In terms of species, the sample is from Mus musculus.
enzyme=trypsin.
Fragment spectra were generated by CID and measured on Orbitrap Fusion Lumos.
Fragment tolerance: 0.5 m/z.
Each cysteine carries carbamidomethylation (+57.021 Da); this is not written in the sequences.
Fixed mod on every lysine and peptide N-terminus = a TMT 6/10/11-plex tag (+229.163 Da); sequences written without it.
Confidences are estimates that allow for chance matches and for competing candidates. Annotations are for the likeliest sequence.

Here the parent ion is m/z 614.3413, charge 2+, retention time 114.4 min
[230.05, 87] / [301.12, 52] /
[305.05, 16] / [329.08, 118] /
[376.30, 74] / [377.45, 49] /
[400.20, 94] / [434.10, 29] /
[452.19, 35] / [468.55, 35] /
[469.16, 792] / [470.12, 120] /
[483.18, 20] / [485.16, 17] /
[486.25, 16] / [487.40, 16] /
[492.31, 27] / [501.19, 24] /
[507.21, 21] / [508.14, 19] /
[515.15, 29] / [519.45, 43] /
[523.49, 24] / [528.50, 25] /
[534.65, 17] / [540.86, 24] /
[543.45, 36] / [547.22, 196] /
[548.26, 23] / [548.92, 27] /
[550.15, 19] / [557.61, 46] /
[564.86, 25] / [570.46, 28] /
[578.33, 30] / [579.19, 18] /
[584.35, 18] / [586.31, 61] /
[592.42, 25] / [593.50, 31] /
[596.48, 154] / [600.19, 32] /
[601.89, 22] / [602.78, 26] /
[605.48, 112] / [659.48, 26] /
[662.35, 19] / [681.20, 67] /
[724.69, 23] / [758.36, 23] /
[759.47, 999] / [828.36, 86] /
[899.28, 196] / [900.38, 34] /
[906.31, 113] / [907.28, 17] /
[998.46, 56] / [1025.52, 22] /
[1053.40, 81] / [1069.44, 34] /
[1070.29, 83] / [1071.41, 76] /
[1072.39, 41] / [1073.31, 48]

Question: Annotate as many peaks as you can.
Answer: 469.16: y3 +FFR; 681.20: y5 +PD; 828.36: y6 +F; 899.28: y7 +A; 329.08: b1 +V; 400.20: b2 +A; 547.22: b3 +F; 759.47: b5 +PD; 906.31: b6 +F; 1053.40: b7 +F; 305.05: y2-NH3; 452.19: y3-NH3; 301.12: a1; 605.48: parent-H2O²⁺; 470.12: y3 iso1; 548.26: b3 iso1; 900.38: y7 iso1; 907.28: b6 iso1

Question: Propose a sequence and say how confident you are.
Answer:
1) VAFPDFFR: very strong

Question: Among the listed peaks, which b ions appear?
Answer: b1, b2, b3, b5, b6 and b7.

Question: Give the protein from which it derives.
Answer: Sucrase-isomaltase, intestinal (Mgam, A0A571BF69), residues 1354 to 1361 (shared; other genes: 1).